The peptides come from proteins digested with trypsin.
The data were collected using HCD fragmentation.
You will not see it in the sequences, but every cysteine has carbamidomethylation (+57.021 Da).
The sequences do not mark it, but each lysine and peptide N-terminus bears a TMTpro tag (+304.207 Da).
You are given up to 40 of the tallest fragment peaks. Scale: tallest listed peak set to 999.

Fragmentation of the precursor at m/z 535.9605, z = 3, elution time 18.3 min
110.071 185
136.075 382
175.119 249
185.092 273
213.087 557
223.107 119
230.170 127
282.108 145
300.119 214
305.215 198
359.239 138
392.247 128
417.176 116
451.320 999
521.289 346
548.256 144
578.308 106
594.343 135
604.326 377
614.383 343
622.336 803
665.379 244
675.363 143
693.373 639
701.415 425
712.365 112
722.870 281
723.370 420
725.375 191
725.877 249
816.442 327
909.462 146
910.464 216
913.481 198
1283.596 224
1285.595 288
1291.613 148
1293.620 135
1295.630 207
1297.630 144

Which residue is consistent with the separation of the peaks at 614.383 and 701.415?
The match is serine (S): gap 87.032, residue mass 87.032.

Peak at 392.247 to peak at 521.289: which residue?
The match is glutamate (E): gap 129.042, residue mass 129.043.

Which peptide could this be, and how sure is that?
SETAPDSYK
P(correct): 0.99

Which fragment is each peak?
y1 at 451.320, y2 at 614.383, y3 at 701.415, y4 at 816.442, b1 at 392.247, b2 at 521.289, b3 at 622.336, b4 at 693.373, b3-H2O at 604.326, b4-H2O at 675.363, a3 at 594.343, a4 at 665.379, internal PD-CO at 185.092, internal PD at 213.087, internal PDS-H2O at 282.108, internal PDS at 300.119, imm(Y) at 136.075, intact tag at 305.215